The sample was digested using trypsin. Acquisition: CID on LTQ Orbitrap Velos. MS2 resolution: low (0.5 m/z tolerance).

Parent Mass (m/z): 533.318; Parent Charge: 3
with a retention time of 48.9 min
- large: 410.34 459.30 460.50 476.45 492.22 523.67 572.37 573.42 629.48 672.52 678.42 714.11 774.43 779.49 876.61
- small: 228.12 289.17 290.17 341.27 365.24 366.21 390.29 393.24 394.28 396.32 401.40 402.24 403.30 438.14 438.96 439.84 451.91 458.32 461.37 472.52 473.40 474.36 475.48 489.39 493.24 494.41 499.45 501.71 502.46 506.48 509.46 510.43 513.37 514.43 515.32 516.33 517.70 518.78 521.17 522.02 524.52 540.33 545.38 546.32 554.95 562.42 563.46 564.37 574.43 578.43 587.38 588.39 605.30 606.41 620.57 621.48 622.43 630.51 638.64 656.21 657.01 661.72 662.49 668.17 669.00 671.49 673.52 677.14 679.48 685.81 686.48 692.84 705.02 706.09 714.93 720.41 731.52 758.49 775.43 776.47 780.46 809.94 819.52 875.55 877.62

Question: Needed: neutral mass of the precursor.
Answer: Applying (m/z − 1.00728) × 3 yields 1596.932 Da.

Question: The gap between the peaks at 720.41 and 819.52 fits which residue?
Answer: Measured gap 99.11 versus residue mass 99.07: a match to valine (V).

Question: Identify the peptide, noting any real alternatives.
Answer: VKIPAPNVTGGYLLR
Certainty: 99%

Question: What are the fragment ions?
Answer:
460.50: b9²⁺
678.42: y6
629.48: y12²⁺
410.34: b8²⁺ or a4
779.49: y7
656.21: b13²⁺
545.38: y10²⁺
621.48: y5
819.52: b8
489.39: b10²⁺
588.39: b6-H2O
685.81: y13²⁺
720.41: b7
228.12: b2
679.48: y6 isotope
341.27: b3
780.46: y7 isotope
622.43: y5 isotope

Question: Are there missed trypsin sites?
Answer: Missed cleavage count: 1; located after K2.

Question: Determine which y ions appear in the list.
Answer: y5, y6, y7, y10, y12 and y13.

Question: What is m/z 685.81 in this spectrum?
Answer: That peak, m/z 685.81, is y13²⁺: the last 13 residues (IPAPNVTGGYLLR), charge 2+.

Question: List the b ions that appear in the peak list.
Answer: b2, b3, b7, b8, b9, b10 and b13.